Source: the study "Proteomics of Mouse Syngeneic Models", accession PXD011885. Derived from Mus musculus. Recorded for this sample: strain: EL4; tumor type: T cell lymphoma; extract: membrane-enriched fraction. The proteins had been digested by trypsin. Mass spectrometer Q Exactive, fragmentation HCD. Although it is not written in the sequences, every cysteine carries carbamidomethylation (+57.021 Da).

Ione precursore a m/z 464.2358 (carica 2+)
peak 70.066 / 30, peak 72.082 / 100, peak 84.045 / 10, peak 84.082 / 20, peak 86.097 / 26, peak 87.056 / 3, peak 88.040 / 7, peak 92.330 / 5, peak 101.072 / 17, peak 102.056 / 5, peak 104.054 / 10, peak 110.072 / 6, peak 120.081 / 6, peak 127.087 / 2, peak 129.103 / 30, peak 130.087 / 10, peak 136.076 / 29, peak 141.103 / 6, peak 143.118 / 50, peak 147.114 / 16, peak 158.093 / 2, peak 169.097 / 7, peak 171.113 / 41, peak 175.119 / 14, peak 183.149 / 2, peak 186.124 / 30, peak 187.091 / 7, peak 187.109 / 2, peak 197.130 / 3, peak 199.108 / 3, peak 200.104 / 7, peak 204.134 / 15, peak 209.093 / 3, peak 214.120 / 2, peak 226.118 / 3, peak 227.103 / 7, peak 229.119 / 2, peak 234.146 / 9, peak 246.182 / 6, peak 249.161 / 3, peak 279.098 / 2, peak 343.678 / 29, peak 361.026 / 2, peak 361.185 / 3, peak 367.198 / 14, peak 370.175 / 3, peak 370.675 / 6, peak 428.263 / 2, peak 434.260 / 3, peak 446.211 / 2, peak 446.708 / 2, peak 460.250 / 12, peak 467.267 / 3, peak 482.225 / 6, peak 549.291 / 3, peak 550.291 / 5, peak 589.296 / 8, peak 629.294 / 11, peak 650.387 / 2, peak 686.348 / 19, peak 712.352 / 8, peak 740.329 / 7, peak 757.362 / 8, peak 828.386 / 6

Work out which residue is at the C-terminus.
The residue is lysine (K).

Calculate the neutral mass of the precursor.
926.457 Da = 2 × (m/z − 1.00728).

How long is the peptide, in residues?
The peptide is 8 residues long.

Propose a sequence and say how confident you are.
VAQFDYGK
Match probability: 0.99
Runners-up: none found

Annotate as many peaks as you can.
72.082: immonium V
143.118: a(2)+
171.113: b(2)+
129.103: y(1)-H2O+
186.124: y(2)-H2O+
136.076: immonium Y
84.082: immonium K-NH3
101.072: immonium Q
147.114: y(1)+
204.134: y(2)+
367.198: y(3)+
629.294: y(5)+
84.045: immonium Q-NH3
130.087: y(1)-NH3+
740.329: y(6)-NH3+
88.040: immonium D
200.104: int. AQ
828.386: y(7)+
482.225: y(4)+
120.081: immonium F
370.175: y(6)-H2O++
187.109: y(2)-NH3+
279.098: int. DY

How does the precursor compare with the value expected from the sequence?
The computed m/z is 464.2322; the error is therefore +7.8 ppm.